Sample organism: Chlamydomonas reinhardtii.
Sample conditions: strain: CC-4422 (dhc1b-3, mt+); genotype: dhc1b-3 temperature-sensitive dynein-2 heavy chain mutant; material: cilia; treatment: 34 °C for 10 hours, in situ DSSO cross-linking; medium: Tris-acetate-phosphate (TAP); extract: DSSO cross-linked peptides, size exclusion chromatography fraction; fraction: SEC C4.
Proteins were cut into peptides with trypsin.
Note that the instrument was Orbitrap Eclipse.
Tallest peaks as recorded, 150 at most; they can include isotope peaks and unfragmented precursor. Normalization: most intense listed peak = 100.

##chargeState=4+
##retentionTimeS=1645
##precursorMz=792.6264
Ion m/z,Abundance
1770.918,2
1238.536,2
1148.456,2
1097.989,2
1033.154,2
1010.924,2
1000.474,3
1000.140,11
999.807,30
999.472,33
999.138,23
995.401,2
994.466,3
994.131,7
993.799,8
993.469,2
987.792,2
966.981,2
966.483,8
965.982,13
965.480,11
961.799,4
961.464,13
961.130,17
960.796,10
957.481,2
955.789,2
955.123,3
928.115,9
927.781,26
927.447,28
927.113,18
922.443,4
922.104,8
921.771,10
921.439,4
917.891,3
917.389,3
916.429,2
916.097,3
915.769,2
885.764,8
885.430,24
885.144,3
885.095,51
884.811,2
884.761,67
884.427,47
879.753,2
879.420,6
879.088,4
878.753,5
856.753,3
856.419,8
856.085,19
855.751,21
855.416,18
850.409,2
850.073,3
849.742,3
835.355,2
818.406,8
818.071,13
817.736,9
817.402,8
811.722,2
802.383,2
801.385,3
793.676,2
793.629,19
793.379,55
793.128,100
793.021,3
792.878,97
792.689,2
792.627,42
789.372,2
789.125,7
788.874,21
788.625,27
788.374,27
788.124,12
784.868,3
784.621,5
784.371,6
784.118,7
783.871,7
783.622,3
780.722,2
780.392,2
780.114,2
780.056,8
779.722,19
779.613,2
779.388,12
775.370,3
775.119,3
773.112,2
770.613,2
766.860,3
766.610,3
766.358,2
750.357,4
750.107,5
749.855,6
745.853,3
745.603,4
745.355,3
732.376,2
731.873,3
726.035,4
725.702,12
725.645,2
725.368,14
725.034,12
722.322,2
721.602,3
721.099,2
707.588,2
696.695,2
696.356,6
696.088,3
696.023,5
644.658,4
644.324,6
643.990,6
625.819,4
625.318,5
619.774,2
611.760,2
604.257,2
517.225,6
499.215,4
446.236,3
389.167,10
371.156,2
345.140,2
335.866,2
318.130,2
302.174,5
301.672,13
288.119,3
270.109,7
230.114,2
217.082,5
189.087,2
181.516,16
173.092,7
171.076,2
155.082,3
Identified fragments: b2-H2O (155.08), b2 (173.09), internal-TD-CO (189.09), internal-TD (217.08), internal-TQ (230.11), b3-H2O (270.11), b3 (288.12), y5(2+) (301.67), y5(2+) isotope (302.17), internal-TDT (318.13), internal-DTQ (345.14), b4-H2O (371.16), b4 (389.17), y4 (446.24), b5-H2O (499.22), b5 (517.23), b6 (604.26), b11(2+) (619.77), y11(2+) (625.32), y11(2+) isotope (625.82), y18(3+) (643.99), y18(3+) isotope (644.32), y18(3+) 2nd isotope (644.66), y19(3+) (696.02), y19(3+) isotope (696.36), y19(3+) 2nd isotope (696.70), y20(3+) (725.03), y20(3+) isotope (725.37), y20(3+) 2nd isotope (725.70), y20(3+) 3rd isotope (726.04), y13(2+) (731.87), y13(2+) isotope (732.38), y21(3+) (779.39), y21(3+) isotope (779.72), y21(3+) 2nd isotope (780.06), y21(3+) 3rd isotope (780.39), precursor-H2O(4+) (788.12), precursor-NH3(4+) (788.37), precursor-NH3(4+) isotope (788.63), precursor-NH3(4+) 2nd isotope (788.87), precursor-NH3(4+) 3rd isotope (789.13), precursor(4+) (792.63), precursor(4+) isotope (792.88), precursor(4+) 2nd isotope (793.13), precursor(4+) 3rd isotope (793.38), y7-NH3 (801.39), y7-NH3 isotope (802.38), y22(3+) (817.40), y22(3+) isotope (817.74), y22(3+) 2nd isotope (818.07), y22(3+) 3rd isotope (818.41), y23(3+) (855.42), y23(3+) isotope (855.75), y23(3+) 2nd isotope (856.09), y23(3+) 3rd isotope (856.42), y24(3+) (884.43), y24(3+) isotope (884.76), y24(3+) 2nd isotope (885.10), y24(3+) 3rd isotope (885.43), y25(3+) (927.11), y25(3+) isotope (927.45), y25(3+) 2nd isotope (927.78), y25(3+) 3rd isotope (928.12), y26(3+) (960.80), y26(3+) isotope (961.13), y26(3+) 2nd isotope (961.46), y26(3+) 3rd isotope (961.80), y18(2+) (965.48), y18(2+) isotope (965.98), y18(2+) 2nd isotope (966.48), y18(2+) 3rd isotope (966.98), b9 (995.40), y27(3+) (999.14), y27(3+) isotope (999.47), y27(3+) 2nd isotope (999.81), y27(3+) 3rd isotope (1000.14), b11 (1238.54)
Leading candidate: ATDTQSNNYSRPGGQQNVGNFITDRPSSR (99%)
Mods: none; Precursor mass error: -0.4 ppm; Bonds covered: 14 of 28; Order taken from the database: A1-T2, P12-Q16, N17-V18, G19-D24, P26-R29